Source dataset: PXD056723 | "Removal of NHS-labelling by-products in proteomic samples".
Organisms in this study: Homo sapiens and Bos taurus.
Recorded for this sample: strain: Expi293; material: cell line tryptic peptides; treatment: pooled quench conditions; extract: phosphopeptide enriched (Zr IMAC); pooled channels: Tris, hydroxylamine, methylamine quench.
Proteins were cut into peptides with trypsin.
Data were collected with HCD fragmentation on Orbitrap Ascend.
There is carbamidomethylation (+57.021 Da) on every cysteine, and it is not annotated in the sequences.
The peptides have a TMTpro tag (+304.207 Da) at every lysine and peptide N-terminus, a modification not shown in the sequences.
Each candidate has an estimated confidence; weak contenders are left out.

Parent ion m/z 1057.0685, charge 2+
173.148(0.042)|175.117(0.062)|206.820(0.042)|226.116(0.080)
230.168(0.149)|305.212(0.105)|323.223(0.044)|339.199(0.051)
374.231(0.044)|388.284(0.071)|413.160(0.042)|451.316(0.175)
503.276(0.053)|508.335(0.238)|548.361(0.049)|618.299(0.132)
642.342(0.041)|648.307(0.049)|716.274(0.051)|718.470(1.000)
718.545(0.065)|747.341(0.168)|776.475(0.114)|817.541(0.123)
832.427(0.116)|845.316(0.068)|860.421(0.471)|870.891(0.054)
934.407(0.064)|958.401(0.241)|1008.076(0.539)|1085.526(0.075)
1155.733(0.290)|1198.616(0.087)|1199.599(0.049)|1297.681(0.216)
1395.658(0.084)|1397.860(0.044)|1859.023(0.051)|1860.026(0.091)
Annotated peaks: 451.316: y1, 508.335: y2, 718.470: y4, 817.541: y5, 1155.733: y8, 1397.860: y10, 716.274: b3, 845.316: b4, 958.401: b5, 1395.658: b9, 503.276: b2-H3PO4, 618.299: b3-H3PO4, 747.341: b4-H3PO4, 860.421: b5-H3PO4, 1085.526: b7-H3PO4, 1198.616: b8-H3PO4, 1297.681: b9-H3PO4, 1008.076: parent-H3PO4++, 226.116: internal PQ, 339.199: internal IPQ, 305.212: whole tag
Putative peptide: S(ph)EDEIPQLVPIGK
Reliability: high
Mods: phosphorylation on S1
Calculated mass: 2112.1365 Da
Matched intensity: 78%
Bond coverage: 7 of 12
Source protein: Ribosomal L1 domain-containing protein 1 (RSL1D1, O76021)
Position in protein: 361-373
Observed mass: 2112.122 Da
Order taken from the database: S1-D3, P6-L8, P10-I11